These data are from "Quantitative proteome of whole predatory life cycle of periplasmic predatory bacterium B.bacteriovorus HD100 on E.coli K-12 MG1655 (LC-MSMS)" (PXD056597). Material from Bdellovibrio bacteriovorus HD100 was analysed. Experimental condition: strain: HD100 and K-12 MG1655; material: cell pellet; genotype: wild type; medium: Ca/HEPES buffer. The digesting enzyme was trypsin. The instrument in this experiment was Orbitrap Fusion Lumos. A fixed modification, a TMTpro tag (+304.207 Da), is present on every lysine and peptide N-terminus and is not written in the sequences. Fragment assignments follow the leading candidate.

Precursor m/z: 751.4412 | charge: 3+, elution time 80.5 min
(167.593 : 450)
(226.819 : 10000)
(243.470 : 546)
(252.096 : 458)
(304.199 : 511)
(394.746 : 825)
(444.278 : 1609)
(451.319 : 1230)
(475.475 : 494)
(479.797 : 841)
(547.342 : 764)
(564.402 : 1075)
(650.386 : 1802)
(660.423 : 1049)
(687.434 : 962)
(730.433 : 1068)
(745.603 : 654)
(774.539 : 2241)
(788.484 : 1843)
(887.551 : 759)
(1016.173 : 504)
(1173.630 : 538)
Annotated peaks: 451.319 y(1) | 564.402 y(2) | 774.539 y(4) | 547.342 b(2) | 660.423 b(3) | 788.484 b(4) | 887.551 b(5)
Putative peptide: ELIQVAM[Oxidation]AQSSPLIK (confidence 99%)
Modifications: oxidation on M7; Precursor mass error: -4.0 ppm; Cleavages seen: 7 of 14; Taxon: Bdellovibrio bacteriovorus; Precursor neutral mass: 2251.302 Da